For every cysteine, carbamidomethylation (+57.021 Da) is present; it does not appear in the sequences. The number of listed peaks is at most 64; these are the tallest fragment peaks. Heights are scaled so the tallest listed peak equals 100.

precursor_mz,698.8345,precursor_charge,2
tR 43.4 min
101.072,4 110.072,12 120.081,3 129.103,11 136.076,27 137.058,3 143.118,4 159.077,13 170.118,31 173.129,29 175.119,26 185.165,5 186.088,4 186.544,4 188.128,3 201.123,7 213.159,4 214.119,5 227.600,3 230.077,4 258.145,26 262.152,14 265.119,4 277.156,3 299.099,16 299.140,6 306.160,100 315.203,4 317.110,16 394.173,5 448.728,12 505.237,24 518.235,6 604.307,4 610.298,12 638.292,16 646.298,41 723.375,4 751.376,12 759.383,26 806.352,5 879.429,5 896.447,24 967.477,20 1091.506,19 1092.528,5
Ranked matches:
  DGGSIAHLGAPDMR: very strong
PTMs: none
Monoisotopic mass: 1395.6565 Da
Precursor error: -1.5 ppm
Bonds covered: 9 of 13
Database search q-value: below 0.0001
Source protein: 1-deoxy-D-xylulose 5-phosphate reductoisomerase (dxr, A1B969)
Organism: Paracoccus denitrificans
Measured neutral mass: 1395.654 Da
Stretches of unproven order: D1-G3, G9-A10, P11-D12
Annotated peaks: {"y1+": 175.119, "y2+": 306.160, "y4+": 518.235, "y6+": 646.298, "y7+": 759.383, "y8+": 896.447, "y8++": 448.728, "y9+": 967.477, "b3+": 230.077, "b4+": 317.110, "b7+": 638.292, "b8+": 751.376, "b10+": 879.429, "b12+": 1091.506, "y12-NH3++": 604.307, "b4-H2O+": 299.099, "a7+": 610.298, "a8+": 723.375, "SI-CO internal": 173.129, "SI internal": 201.123, "GSI internal": 258.145, "H immonium": 110.072}

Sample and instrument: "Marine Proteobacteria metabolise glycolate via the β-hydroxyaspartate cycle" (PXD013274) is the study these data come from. The sample originates from Paracoccus denitrificans PD1222. Proteins were subjected to digestion with trypsin. The spectra were recorded on Q Exactive.